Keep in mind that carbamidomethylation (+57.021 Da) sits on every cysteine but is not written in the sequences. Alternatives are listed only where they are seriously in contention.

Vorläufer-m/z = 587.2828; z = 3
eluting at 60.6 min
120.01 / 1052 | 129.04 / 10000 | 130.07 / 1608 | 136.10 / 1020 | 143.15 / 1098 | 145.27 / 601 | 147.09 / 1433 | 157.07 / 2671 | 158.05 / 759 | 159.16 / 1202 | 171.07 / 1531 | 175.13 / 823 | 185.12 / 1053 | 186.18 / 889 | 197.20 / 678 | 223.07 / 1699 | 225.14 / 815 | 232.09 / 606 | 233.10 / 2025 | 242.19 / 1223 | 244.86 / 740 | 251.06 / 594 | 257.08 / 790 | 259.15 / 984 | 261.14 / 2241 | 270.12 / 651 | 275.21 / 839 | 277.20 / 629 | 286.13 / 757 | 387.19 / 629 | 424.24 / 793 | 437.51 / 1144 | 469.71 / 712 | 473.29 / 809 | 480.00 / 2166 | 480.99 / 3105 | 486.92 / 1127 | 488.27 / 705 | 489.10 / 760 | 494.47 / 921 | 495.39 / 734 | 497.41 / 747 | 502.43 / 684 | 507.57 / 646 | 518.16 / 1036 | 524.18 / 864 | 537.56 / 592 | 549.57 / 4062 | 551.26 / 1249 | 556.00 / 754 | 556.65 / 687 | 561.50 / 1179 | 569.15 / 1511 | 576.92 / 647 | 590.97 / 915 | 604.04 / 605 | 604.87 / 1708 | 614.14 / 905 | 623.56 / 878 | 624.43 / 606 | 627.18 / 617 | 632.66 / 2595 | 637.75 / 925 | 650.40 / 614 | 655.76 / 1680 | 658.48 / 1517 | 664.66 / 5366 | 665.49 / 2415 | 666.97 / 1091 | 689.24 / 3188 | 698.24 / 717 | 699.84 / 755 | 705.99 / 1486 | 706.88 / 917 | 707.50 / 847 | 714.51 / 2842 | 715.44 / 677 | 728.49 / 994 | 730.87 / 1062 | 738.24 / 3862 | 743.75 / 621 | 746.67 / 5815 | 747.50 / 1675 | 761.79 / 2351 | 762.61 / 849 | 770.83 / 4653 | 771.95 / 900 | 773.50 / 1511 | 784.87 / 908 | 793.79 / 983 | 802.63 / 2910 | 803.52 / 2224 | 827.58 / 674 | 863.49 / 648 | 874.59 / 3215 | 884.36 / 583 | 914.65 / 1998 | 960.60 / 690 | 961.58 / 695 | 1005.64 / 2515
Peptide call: GVEM[+15.9949]TESGLRDFFQK (99%)
Mods: oxidation on M4 | Chemical formula: C76H118N20O26S | Theoretical neutral mass: 1758.8247 Da | Precursor error: +1.1 ppm | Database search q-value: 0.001 | Protein match: Uncharacterized protein (TGME49_222350, S8GJP0) | Protein's organism: Toxoplasma gondii | Neutral mass: 1758.827 Da | Order taken from the database: G1-V2, S7-D11
Peak annotations:
120.01,immonium F
129.04,a2 or y1-H2O
147.09,y1
157.07,b2
275.21,y2
286.13,b3
549.57,y9^2
551.26,y4-H2O
569.15,y4
614.14,y10^2
664.66,y11^2
738.24,y12^2
802.63,y13^2

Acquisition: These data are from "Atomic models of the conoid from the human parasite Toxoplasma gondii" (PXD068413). Derived from Toxoplasma gondii. Proteins were subjected to digestion with trypsin. Acquired on Orbitrap Eclipse. Fragments were measured at unit resolution, so match them within 0.5 m/z.